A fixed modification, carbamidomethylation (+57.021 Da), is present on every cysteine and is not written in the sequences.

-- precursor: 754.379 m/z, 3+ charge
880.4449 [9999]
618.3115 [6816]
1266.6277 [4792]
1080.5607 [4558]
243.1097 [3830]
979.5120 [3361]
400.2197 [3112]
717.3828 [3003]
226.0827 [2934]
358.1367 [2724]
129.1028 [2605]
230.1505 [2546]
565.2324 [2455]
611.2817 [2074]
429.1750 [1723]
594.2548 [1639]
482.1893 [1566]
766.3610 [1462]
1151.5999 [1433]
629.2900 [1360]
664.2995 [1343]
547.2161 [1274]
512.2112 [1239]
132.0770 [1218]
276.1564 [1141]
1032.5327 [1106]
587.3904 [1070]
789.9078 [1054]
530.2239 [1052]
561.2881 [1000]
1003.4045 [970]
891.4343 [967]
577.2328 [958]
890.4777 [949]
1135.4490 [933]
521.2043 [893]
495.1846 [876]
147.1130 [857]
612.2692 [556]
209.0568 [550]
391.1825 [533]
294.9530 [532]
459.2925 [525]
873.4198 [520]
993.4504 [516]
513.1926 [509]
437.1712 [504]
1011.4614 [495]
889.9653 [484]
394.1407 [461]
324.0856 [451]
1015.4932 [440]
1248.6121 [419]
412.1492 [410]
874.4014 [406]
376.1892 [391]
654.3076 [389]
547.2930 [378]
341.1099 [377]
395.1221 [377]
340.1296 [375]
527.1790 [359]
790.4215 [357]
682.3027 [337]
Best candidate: [+42.0106]-AGPISERNQDATVYVGGLDEK
Estimated confidence: near certain
Chemical formula: C96H153N27O36
Calculated mass: 2260.0972 Da
Intensity explained: 52%
Taxon: Homo sapiens
Measured neutral mass: 2260.115 Da
Order not shown by the fragments: A1-Q9, G17-L18
Ions assigned:
- 129.1028: y1-H2O
- 147.1130: y1
- 243.1097: int(NQ)
- 276.1564: y2
- 358.1367: int(NQD)
- 391.1825: y3
- 429.1750: int(NQDA)
- 561.2881: y5
- 618.3115: y6
- 717.3828: y7
- 880.4449: y8
- 979.5120: y9
- 1080.5607: y10
- 1151.5999: y11
- 1248.6121: y12-H2O
- 1266.6277: y12

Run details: Sample origin: Homo sapiens. Which fragmentation method? HCD.